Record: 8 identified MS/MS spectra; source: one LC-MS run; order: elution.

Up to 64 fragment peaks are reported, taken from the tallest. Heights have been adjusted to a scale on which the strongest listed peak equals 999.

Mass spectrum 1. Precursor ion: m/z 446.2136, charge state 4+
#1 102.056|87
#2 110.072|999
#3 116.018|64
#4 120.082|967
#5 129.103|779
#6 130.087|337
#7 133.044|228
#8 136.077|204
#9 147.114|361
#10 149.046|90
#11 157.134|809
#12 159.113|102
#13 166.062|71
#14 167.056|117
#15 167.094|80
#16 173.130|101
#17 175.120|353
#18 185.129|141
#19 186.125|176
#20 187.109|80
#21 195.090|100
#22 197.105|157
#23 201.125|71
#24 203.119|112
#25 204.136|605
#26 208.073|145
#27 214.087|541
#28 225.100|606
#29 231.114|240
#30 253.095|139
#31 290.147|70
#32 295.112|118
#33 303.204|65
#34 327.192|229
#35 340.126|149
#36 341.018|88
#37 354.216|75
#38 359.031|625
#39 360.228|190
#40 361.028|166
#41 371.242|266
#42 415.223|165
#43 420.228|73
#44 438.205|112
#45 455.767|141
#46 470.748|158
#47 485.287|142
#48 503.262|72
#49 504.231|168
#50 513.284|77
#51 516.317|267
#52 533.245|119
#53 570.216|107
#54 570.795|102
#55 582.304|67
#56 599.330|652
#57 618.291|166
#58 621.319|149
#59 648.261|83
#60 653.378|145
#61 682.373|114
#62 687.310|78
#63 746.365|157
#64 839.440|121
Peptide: ALSHDGTC[Carbamidomethyl]TGEHGVGVGK
Confidence in the match: 99%
Neutral mass: 1780.825 Da
Order not shown by the fragments: A1-L2, D5-C8, G10-E11, G13-V14
Peak annotations:
#1 102.056|87 imm E
#2 110.072|999 imm H
#3 116.018|64 none
#4 120.082|967 none
#5 129.103|779 y1-H2O+
#6 130.087|337 y1-NH3+
#7 133.044|228 imm C(cam)
#8 136.077|204 none
#9 147.114|361 y1+
#10 149.046|90 none
#11 157.134|809 a2+
#12 159.113|102 none
#13 166.062|71 none
#14 167.056|117 none
#15 167.094|80 none
#16 173.130|101 none
#17 175.120|353 none
#18 185.129|141 b2+
#19 186.125|176 y2-H2O+
#20 187.109|80 y2-NH3+
#21 195.090|100 none
#22 197.105|157 none
#23 201.125|71 none
#24 203.119|112 none
#25 204.136|605 y2+
#26 208.073|145 none
#27 214.087|541 none
#28 225.100|606 none
#29 231.114|240 none
#30 253.095|139 none
#31 290.147|70 none
#32 295.112|118 none
#33 303.204|65 y3+
#34 327.192|229 y7++
#35 340.126|149 int. SHD
#36 341.018|88 none
#37 354.216|75 none
#38 359.031|625 none
#39 360.228|190 y4+
#40 361.028|166 none
#41 371.242|266 none
#42 415.223|165 none
#43 420.228|73 y9++
#44 438.205|112 none
#45 455.767|141 none
#46 470.748|158 y10++
#47 485.287|142 none
#48 503.262|72 none
#49 504.231|168 y15+++
#50 513.284|77 none
#51 516.317|267 y6+
#52 533.245|119 y16+++
#53 570.216|107 none
#54 570.795|102 none
#55 582.304|67 none
#56 599.330|652 none
#57 618.291|166 none
#58 621.319|149 none
#59 648.261|83 none
#60 653.378|145 y7+
#61 682.373|114 none
#62 687.310|78 y14++
#63 746.365|157 none
#64 839.440|121 y9+

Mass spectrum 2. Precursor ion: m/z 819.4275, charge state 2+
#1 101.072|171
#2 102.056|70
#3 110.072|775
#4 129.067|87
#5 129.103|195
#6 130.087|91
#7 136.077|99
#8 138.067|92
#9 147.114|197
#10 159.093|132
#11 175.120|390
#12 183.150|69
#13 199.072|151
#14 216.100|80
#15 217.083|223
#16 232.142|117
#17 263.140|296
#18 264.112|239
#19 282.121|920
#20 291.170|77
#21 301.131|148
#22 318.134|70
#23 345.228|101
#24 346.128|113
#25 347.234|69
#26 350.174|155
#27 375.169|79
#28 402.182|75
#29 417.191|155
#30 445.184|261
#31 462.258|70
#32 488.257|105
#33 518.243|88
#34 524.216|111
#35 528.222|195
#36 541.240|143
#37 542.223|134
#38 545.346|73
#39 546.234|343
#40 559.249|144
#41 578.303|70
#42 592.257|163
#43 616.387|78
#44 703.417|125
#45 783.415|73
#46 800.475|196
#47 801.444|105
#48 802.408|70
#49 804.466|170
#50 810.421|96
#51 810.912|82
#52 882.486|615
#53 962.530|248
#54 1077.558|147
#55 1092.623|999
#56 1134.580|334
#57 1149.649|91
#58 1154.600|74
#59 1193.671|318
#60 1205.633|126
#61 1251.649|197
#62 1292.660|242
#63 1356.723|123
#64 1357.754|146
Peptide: SGHYTPIPAGSAPLNR
Confidence in the match: 90%
Neutral mass: 1636.840 Da
Order not shown by the fragments: S1-H3, P6-I7, P8-N15
Peak annotations:
#1 101.072|171 int. AG-CO
#2 102.056|70 none
#3 110.072|775 imm H
#4 129.067|87 int. AG
#5 129.103|195 none
#6 130.087|91 none
#7 136.077|99 imm Y
#8 138.067|92 none
#9 147.114|197 none
#10 159.093|132 none
#11 175.120|390 y1+
#12 183.150|69 none
#13 199.072|151 none
#14 216.100|80 int. AGS
#15 217.083|223 none
#16 232.142|117 none
#17 263.140|296 none
#18 264.112|239 b3-H2O+
#19 282.121|920 b3+
#20 291.170|77 none
#21 301.131|148 int. HY
#22 318.134|70 none
#23 345.228|101 none
#24 346.128|113 none
#25 347.234|69 none
#26 350.174|155 none
#27 375.169|79 none
#28 402.182|75 int. HYT
#29 417.191|155 a4+
#30 445.184|261 b4+
#31 462.258|70 none
#32 488.257|105 none
#33 518.243|88 none
#34 524.216|111 none
#35 528.222|195 b5-H2O+
#36 541.240|143 none
#37 542.223|134 none
#38 545.346|73 none
#39 546.234|343 b5+
#40 559.249|144 none
#41 578.303|70 none
#42 592.257|163 none
#43 616.387|78 none
#44 703.417|125 none
#45 783.415|73 none
#46 800.475|196 none
#47 801.444|105 none
#48 802.408|70 none
#49 804.466|170 none
#50 810.421|96 precursor-H2O++
#51 810.912|82 precursor-NH3++
#52 882.486|615 y9+
#53 962.530|248 none
#54 1077.558|147 none
#55 1092.623|999 y11+
#56 1134.580|334 none
#57 1149.649|91 none
#58 1154.600|74 none
#59 1193.671|318 y12+
#60 1205.633|126 none
#61 1251.649|197 none
#62 1292.660|242 none
#63 1356.723|123 y13+
#64 1357.754|146 none

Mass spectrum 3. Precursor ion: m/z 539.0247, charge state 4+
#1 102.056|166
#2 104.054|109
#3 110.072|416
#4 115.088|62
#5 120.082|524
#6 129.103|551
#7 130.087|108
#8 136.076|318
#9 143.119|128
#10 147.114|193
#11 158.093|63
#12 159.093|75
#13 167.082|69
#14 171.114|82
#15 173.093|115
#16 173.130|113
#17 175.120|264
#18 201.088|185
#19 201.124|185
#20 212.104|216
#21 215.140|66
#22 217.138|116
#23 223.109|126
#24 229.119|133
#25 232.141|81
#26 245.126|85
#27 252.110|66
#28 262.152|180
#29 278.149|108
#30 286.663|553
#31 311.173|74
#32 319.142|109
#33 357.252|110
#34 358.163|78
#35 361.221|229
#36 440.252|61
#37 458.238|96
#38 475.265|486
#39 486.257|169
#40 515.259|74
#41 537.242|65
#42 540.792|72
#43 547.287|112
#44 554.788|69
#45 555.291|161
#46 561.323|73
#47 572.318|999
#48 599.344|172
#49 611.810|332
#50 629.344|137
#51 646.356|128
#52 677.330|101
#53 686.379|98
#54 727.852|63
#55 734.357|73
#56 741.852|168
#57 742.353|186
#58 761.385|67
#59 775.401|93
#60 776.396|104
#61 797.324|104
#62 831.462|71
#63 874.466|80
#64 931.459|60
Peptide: KLEDLSPSTHNMEVPNVSR
Confidence in the match: 99%
Neutral mass: 2152.070 Da
Order not shown by the fragments: K1-D4, P7-H10
Peak annotations:
#1 102.056|166 imm E
#2 104.054|109 imm M
#3 110.072|416 imm H
#4 115.088|62 none
#5 120.082|524 none
#6 129.103|551 none
#7 130.087|108 none
#8 136.076|318 none
#9 143.119|128 none
#10 147.114|193 none
#11 158.093|63 y1-NH3+
#12 159.093|75 none
#13 167.082|69 none
#14 171.114|82 none
#15 173.093|115 none
#16 173.130|113 int. LS-CO
#17 175.120|264 y1+
#18 201.088|185 none
#19 201.124|185 int. LS
#20 212.104|216 int. PN
#21 215.140|66 none
#22 217.138|116 none
#23 223.109|126 none
#24 229.119|133 int. DL
#25 232.141|81 none
#26 245.126|85 y2-NH3+
#27 252.110|66 int. HN
#28 262.152|180 y2+
#29 278.149|108 y5-NH3++
#30 286.663|553 y5++
#31 311.173|74 int. VPN
#32 319.142|109 none
#33 357.252|110 none
#34 358.163|78 int. LED
#35 361.221|229 y3+
#36 440.252|61 none
#37 458.238|96 y4-NH3+
#38 475.265|486 y4+
#39 486.257|169 b4+
#40 515.259|74 none
#41 537.242|65 int. PSTHN
#42 540.792|72 none
#43 547.287|112 none
#44 554.788|69 b10++
#45 555.291|161 y5-NH3+
#46 561.323|73 none
#47 572.318|999 y5+
#48 599.344|172 b5+
#49 611.810|332 b11++
#50 629.344|137 none
#51 646.356|128 none
#52 677.330|101 b12++
#53 686.379|98 b6+
#54 727.852|63 none
#55 734.357|73 y13++
#56 741.852|168 b13++
#57 742.353|186 b13++ iso1
#58 761.385|67 none
#59 775.401|93 none
#60 776.396|104 none
#61 797.324|104 none
#62 831.462|71 none
#63 874.466|80 none
#64 931.459|60 none

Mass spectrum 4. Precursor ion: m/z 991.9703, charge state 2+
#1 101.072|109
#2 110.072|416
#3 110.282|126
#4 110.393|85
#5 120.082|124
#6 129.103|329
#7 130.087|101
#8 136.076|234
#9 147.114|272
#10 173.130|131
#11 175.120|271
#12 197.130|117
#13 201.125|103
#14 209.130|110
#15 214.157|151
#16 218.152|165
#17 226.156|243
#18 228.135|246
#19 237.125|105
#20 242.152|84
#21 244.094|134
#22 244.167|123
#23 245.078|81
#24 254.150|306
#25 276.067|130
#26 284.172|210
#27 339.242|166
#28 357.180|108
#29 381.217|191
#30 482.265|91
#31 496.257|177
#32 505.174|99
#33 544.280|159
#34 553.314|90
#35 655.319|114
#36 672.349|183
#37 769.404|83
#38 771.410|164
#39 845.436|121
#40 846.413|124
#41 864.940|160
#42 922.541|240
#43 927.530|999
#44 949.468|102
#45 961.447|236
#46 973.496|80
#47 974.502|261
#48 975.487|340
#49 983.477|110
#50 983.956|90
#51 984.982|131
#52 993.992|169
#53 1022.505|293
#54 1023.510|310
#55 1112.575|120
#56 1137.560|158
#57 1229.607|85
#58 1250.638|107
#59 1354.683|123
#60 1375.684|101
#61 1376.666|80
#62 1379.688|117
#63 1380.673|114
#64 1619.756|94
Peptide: DC[Carbamidomethyl]TQVEINPLSETPDHK
Confidence in the match: 90%
Neutral mass: 1981.926 Da
Order not shown by the fragments: D1-C2, T3-Q4, P9-T13, P14-D15
Peak annotations:
#1 101.072|109 imm Q
#2 110.072|416 imm H
#3 110.282|126 none
#4 110.393|85 none
#5 120.082|124 none
#6 129.103|329 y1-H2O+
#7 130.087|101 y1-NH3+
#8 136.076|234 none
#9 147.114|272 y1+
#10 173.130|131 none
#11 175.120|271 none
#12 197.130|117 none
#13 201.125|103 none
#14 209.130|110 none
#15 214.157|151 none
#16 218.152|165 none
#17 226.156|243 none
#18 228.135|246 none
#19 237.125|105 none
#20 242.152|84 none
#21 244.094|134 none
#22 244.167|123 none
#23 245.078|81 none
#24 254.150|306 none
#25 276.067|130 b2+
#26 284.172|210 y2+
#27 339.242|166 none
#28 357.180|108 int. QVE
#29 381.217|191 none
#30 482.265|91 none
#31 496.257|177 y4+
#32 505.174|99 b4+
#33 544.280|159 none
#34 553.314|90 none
#35 655.319|114 none
#36 672.349|183 none
#37 769.404|83 none
#38 771.410|164 none
#39 845.436|121 y15-H2O++
#40 846.413|124 none
#41 864.940|160 none
#42 922.541|240 none
#43 927.530|999 none
#44 949.468|102 none
#45 961.447|236 none
#46 973.496|80 none
#47 974.502|261 none
#48 975.487|340 none
#49 983.477|110 none
#50 983.956|90 none
#51 984.982|131 none
#52 993.992|169 none
#53 1022.505|293 none
#54 1023.510|310 y9+
#55 1112.575|120 none
#56 1137.560|158 y10+
#57 1229.607|85 none
#58 1250.638|107 y11+
#59 1354.683|123 none
#60 1375.684|101 none
#61 1376.666|80 none
#62 1379.688|117 y12+
#63 1380.673|114 none
#64 1619.756|94 none

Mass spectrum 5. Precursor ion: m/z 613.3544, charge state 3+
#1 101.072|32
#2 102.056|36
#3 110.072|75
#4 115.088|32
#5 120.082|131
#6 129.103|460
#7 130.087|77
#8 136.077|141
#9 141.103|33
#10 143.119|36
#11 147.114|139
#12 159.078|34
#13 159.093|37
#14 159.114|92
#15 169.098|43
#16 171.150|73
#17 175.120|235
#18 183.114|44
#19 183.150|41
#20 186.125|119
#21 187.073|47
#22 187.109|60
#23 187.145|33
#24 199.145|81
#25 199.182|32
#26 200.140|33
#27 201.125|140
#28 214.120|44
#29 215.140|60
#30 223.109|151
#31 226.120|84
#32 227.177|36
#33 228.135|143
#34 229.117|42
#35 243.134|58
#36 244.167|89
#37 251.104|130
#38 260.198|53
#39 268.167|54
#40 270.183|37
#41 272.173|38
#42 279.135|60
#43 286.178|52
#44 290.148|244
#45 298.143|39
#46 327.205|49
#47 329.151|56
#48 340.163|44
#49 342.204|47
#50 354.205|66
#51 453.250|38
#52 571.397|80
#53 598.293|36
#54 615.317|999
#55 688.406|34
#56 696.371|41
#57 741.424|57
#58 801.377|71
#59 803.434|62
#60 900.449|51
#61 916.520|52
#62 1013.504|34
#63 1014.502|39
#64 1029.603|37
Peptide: DLKPQNLLIDKEGNLK
Confidence in the match: 90%
Neutral mass: 1837.041 Da
Order not shown by the fragments: D1-L2, P4-N6, K11-N14
Peak annotations:
#1 101.072|32 imm Q
#2 102.056|36 imm E
#3 110.072|75 none
#4 115.088|32 none
#5 120.082|131 none
#6 129.103|460 y1-H2O+
#7 130.087|77 y1-NH3+
#8 136.077|141 none
#9 141.103|33 none
#10 143.119|36 none
#11 147.114|139 y1+
#12 159.078|34 none
#13 159.093|37 none
#14 159.114|92 none
#15 169.098|43 none
#16 171.150|73 none
#17 175.120|235 none
#18 183.114|44 none
#19 183.150|41 none
#20 186.125|119 none
#21 187.073|47 none
#22 187.109|60 none
#23 187.145|33 none
#24 199.145|81 none
#25 199.182|32 none
#26 200.140|33 none
#27 201.125|140 a2+
#28 214.120|44 none
#29 215.140|60 none
#30 223.109|151 none
#31 226.120|84 none
#32 227.177|36 none
#33 228.135|143 none
#34 229.117|42 b2+
#35 243.134|58 none
#36 244.167|89 none
#37 251.104|130 none
#38 260.198|53 y2+
#39 268.167|54 none
#40 270.183|37 none
#41 272.173|38 none
#42 279.135|60 none
#43 286.178|52 none
#44 290.148|244 none
#45 298.143|39 none
#46 327.205|49 none
#47 329.151|56 none
#48 340.163|44 none
#49 342.204|47 none
#50 354.205|66 none
#51 453.250|38 none
#52 571.397|80 none
#53 598.293|36 none
#54 615.317|999 none
#55 688.406|34 y6+
#56 696.371|41 b6+
#57 741.424|57 y13++
#58 801.377|71 none
#59 803.434|62 y7+
#60 900.449|51 none
#61 916.520|52 y8+
#62 1013.504|34 none
#63 1014.502|39 none
#64 1029.603|37 y9+

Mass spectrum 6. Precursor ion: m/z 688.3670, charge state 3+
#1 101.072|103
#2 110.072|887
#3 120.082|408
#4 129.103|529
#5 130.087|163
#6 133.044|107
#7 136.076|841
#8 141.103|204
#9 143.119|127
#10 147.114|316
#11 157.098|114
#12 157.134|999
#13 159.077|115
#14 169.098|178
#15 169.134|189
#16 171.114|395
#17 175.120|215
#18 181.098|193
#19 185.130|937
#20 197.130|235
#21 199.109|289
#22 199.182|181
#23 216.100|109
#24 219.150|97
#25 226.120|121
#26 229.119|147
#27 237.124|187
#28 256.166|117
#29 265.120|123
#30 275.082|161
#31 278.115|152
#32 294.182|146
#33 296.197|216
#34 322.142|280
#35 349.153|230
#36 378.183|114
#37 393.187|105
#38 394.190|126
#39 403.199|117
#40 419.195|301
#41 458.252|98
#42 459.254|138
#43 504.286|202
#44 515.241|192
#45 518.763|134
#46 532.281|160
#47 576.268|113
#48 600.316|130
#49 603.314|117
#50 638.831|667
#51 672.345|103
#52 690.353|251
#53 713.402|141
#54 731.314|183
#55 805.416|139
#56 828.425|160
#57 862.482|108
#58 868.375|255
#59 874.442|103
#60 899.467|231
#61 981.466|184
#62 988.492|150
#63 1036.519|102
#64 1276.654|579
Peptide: AIAPTYGIPVVLHTDHC[Carbamidomethyl]AK
Confidence in the match: 99%
Neutral mass: 2062.079 Da
Order not shown by the fragments: A1-I2, P4-T5, Y6-I8, P9-V11, T14-D15, C17-A18
Peak annotations:
#1 101.072|103 none
#2 110.072|887 imm H
#3 120.082|408 none
#4 129.103|529 y1-H2O+
#5 130.087|163 y1-NH3+
#6 133.044|107 imm C(cam)
#7 136.076|841 imm Y
#8 141.103|204 int. AP-CO
#9 143.119|127 int. GI-CO
#10 147.114|316 y1+
#11 157.098|114 none
#12 157.134|999 a2+
#13 159.077|115 none
#14 169.098|178 int. AP
#15 169.134|189 int. PV-CO
#16 171.114|395 int. GI
#17 175.120|215 none
#18 181.098|193 int. PT-H2O
#19 185.130|937 b2+
#20 197.130|235 int. PV
#21 199.109|289 int. PT
#22 199.182|181 none
#23 216.100|109 none
#24 219.150|97 none
#25 226.120|121 none
#26 229.119|147 none
#27 237.124|187 int. TY-CO
#28 256.166|117 b3+
#29 265.120|123 int. TY
#30 275.082|161 none
#31 278.115|152 none
#32 294.182|146 none
#33 296.197|216 int. PVV
#34 322.142|280 int. TYG
#35 349.153|230 none
#36 378.183|114 y3+
#37 393.187|105 none
#38 394.190|126 none
#39 403.199|117 none
#40 419.195|301 int. PTYG
#41 458.252|98 none
#42 459.254|138 none
#43 504.286|202 none
#44 515.241|192 y4+
#45 518.763|134 none
#46 532.281|160 int. PTYGI
#47 576.268|113 none
#48 600.316|130 none
#49 603.314|117 y16+++
#50 638.831|667 y11++
#51 672.345|103 none
#52 690.353|251 none
#53 713.402|141 none
#54 731.314|183 y6+
#55 805.416|139 y14++
#56 828.425|160 none
#57 862.482|108 none
#58 868.375|255 y7+
#59 874.442|103 none
#60 899.467|231 none
#61 981.466|184 y8+
#62 988.492|150 none
#63 1036.519|102 none
#64 1276.654|579 y11+

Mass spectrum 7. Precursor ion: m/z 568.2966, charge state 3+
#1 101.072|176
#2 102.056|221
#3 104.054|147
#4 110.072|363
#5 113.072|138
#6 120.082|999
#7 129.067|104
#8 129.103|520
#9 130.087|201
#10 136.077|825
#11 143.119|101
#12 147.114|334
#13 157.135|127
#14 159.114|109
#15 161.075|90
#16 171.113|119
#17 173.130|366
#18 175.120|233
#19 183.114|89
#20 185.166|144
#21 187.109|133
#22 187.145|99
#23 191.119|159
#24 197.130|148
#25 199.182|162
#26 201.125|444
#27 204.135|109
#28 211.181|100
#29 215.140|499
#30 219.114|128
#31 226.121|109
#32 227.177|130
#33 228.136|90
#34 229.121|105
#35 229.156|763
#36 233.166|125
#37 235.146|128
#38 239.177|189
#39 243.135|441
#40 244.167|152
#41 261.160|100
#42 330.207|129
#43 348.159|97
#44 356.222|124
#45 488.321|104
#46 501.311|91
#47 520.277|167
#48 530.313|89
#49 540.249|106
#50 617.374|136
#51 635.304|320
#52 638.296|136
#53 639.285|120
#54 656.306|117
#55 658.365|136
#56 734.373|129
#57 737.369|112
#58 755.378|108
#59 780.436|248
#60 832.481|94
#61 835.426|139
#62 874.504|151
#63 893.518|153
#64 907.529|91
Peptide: QPDPFAVLTVDGSQTK
Confidence in the match: 99%
Neutral mass: 1701.868 Da
Order not shown by the fragments: Q1-P2, D3-A6, G12-T15
Peak annotations:
#1 101.072|176 a1+
#2 102.056|221 none
#3 104.054|147 none
#4 110.072|363 none
#5 113.072|138 none
#6 120.082|999 imm F
#7 129.067|104 none
#8 129.103|520 y1-H2O+
#9 130.087|201 y1-NH3+
#10 136.077|825 none
#11 143.119|101 none
#12 147.114|334 y1+
#13 157.135|127 none
#14 159.114|109 none
#15 161.075|90 none
#16 171.113|119 none
#17 173.130|366 none
#18 175.120|233 none
#19 183.114|89 none
#20 185.166|144 none
#21 187.109|133 none
#22 187.145|99 none
#23 191.119|159 none
#24 197.130|148 none
#25 199.182|162 none
#26 201.125|444 none
#27 204.135|109 none
#28 211.181|100 none
#29 215.140|499 none
#30 219.114|128 none
#31 226.121|109 b2+
#32 227.177|130 none
#33 228.136|90 none
#34 229.121|105 none
#35 229.156|763 none
#36 233.166|125 none
#37 235.146|128 none
#38 239.177|189 none
#39 243.135|441 none
#40 244.167|152 none
#41 261.160|100 none
#42 330.207|129 none
#43 348.159|97 none
#44 356.222|124 none
#45 488.321|104 none
#46 501.311|91 none
#47 520.277|167 y5+
#48 530.313|89 none
#49 540.249|106 none
#50 617.374|136 none
#51 635.304|320 y6+
#52 638.296|136 b6-H2O+
#53 639.285|120 b6-NH3+
#54 656.306|117 b6+
#55 658.365|136 none
#56 734.373|129 y7+
#57 737.369|112 b7-H2O+
#58 755.378|108 b7+
#59 780.436|248 none
#60 832.481|94 none
#61 835.426|139 y8+
#62 874.504|151 none
#63 893.518|153 none
#64 907.529|91 none

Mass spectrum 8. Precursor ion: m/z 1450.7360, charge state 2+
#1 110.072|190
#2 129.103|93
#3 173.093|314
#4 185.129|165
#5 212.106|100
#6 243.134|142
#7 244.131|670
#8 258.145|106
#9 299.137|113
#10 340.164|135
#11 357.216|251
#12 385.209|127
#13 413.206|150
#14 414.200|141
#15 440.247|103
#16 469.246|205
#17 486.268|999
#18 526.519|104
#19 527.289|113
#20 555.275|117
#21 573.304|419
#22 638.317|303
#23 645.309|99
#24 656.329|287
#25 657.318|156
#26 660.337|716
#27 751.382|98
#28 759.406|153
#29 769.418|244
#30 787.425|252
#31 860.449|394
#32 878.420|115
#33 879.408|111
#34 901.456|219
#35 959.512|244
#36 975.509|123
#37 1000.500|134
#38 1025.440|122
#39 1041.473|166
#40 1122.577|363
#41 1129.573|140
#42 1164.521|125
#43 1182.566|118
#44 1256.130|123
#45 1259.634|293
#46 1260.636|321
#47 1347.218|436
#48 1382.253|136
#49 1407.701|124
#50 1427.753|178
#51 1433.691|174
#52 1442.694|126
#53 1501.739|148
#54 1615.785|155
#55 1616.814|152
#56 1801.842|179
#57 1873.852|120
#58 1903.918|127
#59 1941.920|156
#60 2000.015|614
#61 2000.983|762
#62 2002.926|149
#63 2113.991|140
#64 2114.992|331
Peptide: TAAIESTLNPTWNEIHYVTVSSPNQK
Confidence in the match: 99%
Neutral mass: 2899.457 Da
Order not shown by the fragments: T1-A2, E5-L8, P10-W12, E14-I15, P23-K26
Peak annotations:
#1 110.072|190 imm H
#2 129.103|93 y1-H2O+
#3 173.093|314 b2+
#4 185.129|165 int. AI
#5 212.106|100 int. NP
#6 243.134|142 int. IE
#7 244.131|670 b3+
#8 258.145|106 y2-NH3+
#9 299.137|113 int. SPN
#10 340.164|135 int. PNQ
#11 357.216|251 b4+
#12 385.209|127 int. AAIE
#13 413.206|150 none
#14 414.200|141 none
#15 440.247|103 none
#16 469.246|205 y4-NH3+
#17 486.268|999 y4+
#18 526.519|104 none
#19 527.289|113 none
#20 555.275|117 b6-H2O+
#21 573.304|419 y5+
#22 638.317|303 none
#23 645.309|99 none
#24 656.329|287 b7-H2O+
#25 657.318|156 none
#26 660.337|716 y6+
#27 751.382|98 y13++
#28 759.406|153 y7+
#29 769.418|244 b8-H2O+
#30 787.425|252 b8+
#31 860.449|394 y8+
#32 878.420|115 none
#33 879.408|111 none
#34 901.456|219 b9+
#35 959.512|244 y9+
#36 975.509|123 none
#37 1000.500|134 y17++
#38 1025.440|122 none
#39 1041.473|166 none
#40 1122.577|363 y10+
#41 1129.573|140 none
#42 1164.521|125 none
#43 1182.566|118 none
#44 1256.130|123 none
#45 1259.634|293 y11+
#46 1260.636|321 y11+ iso1
#47 1347.218|436 none
#48 1382.253|136 none
#49 1407.701|124 none
#50 1427.753|178 none
#51 1433.691|174 none
#52 1442.694|126 none
#53 1501.739|148 y13+
#54 1615.785|155 y14+
#55 1616.814|152 none
#56 1801.842|179 none
#57 1873.852|120 none
#58 1903.918|127 none
#59 1941.920|156 b17+
#60 2000.015|614 y17+
#61 2000.983|762 none
#62 2002.926|149 none
#63 2113.991|140 y18+
#64 2114.992|331 y18+ iso1

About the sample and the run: The sample derives from Candida albicans. The digest was prepared with trypsin. Instrument used: LTQ Orbitrap Elite. Fragmentation used: HCD.